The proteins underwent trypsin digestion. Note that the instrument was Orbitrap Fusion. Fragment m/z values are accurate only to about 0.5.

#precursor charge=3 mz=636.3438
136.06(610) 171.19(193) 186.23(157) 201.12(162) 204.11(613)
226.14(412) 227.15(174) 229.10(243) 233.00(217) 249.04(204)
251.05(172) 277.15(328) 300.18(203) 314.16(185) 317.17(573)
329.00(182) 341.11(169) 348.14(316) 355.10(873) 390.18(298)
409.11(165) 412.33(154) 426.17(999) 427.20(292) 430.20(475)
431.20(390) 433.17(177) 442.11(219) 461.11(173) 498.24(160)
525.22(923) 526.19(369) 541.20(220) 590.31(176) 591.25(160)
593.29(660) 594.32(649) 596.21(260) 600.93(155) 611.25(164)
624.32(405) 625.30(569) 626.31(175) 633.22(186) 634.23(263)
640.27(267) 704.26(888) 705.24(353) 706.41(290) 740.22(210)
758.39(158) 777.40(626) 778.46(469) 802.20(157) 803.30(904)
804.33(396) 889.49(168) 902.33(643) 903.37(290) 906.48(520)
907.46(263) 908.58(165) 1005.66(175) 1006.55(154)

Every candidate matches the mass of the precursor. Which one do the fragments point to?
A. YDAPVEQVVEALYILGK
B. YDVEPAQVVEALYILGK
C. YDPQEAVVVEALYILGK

It's C: YDPQEAVVVEALYILGK.

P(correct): 99%
Fragment annotation: 204.11 is y2, 317.17 is y3, 430.20 is y4, 593.29 is y5, 706.41 is y6, 777.40 is y7, 906.48 is y8, 1005.66 is y9, 633.22 is b5, 704.26 is b6, 803.30 is b7, 902.33 is b8, 300.18 is y3-NH3, 889.49 is y8-NH3, 251.05 is a2, 348.14 is a3, 136.06 is Y immonium, 705.24 is b6 isotope, 804.33 is b7 isotope, 903.37 is b8 isotope, 907.46 is y8 isotope